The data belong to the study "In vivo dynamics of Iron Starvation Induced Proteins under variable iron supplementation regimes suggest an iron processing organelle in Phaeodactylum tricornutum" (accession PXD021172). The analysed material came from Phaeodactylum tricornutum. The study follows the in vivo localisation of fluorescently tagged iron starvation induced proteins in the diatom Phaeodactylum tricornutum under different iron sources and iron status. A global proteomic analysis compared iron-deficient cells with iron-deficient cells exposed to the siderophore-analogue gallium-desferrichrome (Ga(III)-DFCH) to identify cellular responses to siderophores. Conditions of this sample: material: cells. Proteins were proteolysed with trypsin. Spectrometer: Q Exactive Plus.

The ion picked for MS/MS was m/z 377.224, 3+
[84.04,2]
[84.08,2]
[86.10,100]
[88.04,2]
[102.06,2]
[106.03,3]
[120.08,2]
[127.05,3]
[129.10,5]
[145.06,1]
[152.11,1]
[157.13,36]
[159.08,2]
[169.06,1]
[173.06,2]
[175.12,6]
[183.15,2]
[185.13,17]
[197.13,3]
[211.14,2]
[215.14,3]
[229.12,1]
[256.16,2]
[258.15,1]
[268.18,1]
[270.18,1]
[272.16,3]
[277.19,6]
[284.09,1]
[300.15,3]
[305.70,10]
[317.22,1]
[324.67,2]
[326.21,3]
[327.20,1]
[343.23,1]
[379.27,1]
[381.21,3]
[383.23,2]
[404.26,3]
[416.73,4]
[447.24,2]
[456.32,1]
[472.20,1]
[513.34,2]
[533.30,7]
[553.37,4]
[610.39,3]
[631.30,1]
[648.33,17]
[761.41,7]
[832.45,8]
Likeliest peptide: LALAIDETKR
Match confidence: confident
Mods: none; Monoisotopic mass: 1128.6503 Da; Intensity explained: 75%; Bonds covered: 7 of 9; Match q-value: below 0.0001; Observed mass: 1128.650 Da; Order taken from the database: L1-A2, T8-K9
Annotation:
ion	m/z
E-H2O immonium	84.04
K-NH3 immonium	84.08
L/I immonium	86.10
D immonium	88.04
E immonium	102.06
a2	157.13
y1	175.12
b2	185.13
internal ID	229.12
internal ALA	256.16
y4-H2O^2	258.15
internal AID	300.15
y5^2	324.67
y6^2	381.21
y3	404.26
y7^2	416.73
y4	533.30
y5-NH3	631.30
y5	648.33
y6	761.41
y7	832.45